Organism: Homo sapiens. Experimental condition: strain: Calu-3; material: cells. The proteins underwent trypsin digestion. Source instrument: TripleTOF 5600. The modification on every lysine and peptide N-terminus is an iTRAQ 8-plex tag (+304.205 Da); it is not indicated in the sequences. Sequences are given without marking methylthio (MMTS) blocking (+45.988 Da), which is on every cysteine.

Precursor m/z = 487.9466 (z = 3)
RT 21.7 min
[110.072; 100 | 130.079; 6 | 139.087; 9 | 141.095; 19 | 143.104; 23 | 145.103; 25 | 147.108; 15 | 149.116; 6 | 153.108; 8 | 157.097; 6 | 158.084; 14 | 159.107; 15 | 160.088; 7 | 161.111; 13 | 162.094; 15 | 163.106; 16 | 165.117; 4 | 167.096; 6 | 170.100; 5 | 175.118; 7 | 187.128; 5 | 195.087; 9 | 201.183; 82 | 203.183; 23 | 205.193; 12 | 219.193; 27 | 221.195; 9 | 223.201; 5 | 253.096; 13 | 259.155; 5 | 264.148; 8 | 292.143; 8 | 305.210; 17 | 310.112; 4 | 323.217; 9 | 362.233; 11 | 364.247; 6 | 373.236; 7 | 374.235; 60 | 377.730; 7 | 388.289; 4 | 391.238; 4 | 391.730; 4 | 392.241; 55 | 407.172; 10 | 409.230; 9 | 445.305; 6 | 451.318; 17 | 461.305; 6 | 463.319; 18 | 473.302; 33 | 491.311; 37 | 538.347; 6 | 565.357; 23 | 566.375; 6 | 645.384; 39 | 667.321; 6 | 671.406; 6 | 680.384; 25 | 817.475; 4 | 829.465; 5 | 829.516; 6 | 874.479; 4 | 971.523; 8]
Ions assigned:
y1+	451.318
y2+	565.357
y3+	680.384
y4++	409.230
y5+	874.479
y6+	971.523
b1+	392.241
b2+	491.311
b4+	645.384
b5++	391.730
b2-H2O+	473.302
a1+	364.247
a2+	463.319
internal-GHD	310.112
H immonium	110.072
whole tag	305.210
Candidates, best first:
1. SVPGHDNK - confident
Mods: only the fixed ones; Mass error: -1.2 ppm; Backbone bonds with an ion: 7 of 7; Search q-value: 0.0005; Protein: Interleukin-18 (IL18, Q14116); Precursor neutral mass: 1460.818 Da